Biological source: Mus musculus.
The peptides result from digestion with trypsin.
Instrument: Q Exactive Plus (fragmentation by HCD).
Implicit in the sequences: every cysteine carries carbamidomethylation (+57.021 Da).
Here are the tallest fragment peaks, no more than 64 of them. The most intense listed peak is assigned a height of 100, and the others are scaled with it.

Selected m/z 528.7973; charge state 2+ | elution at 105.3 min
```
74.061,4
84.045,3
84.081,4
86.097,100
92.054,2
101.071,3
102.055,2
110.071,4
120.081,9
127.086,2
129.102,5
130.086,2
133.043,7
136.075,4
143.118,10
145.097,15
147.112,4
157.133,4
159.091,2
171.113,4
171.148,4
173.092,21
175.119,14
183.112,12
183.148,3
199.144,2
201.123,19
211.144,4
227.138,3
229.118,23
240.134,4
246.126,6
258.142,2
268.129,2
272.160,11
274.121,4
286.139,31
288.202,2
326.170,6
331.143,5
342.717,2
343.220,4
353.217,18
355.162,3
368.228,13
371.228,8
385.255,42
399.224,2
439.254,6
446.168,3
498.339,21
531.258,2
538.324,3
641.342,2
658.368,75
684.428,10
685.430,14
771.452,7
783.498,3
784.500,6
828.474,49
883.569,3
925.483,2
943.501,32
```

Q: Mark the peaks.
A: 175.119 -> y1 +R, 288.202 -> y2 +L, 385.255 -> y3 +P, 498.339 -> y4 +I, 658.368 -> y5 +C, 771.452 -> y6 +L, 828.474 -> y7 +G, 943.501 -> y8 +D, 229.118 -> b2 +LD, 286.139 -> b3 +G, 399.224 -> b4 +L, 368.228 -> y3-NH3, 641.342 -> y5-NH3, 925.483 -> y8-H2O, 268.129 -> b3-H2O, 201.123 -> a2, 258.142 -> a3, 371.228 -> a4, 143.118 -> GL-CO internal, 171.113 -> GL internal, 183.148 -> IP-CO internal, 211.144 -> IP internal, 246.126 -> LC-CO internal, 274.121 -> LC internal, 331.143 -> GLC internal, 446.168 -> DGLC internal, 86.097 -> imm L/I, 133.043 -> imm C(cam)

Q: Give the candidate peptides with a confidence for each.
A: LDGLCIPLR
Est. probability: 0.99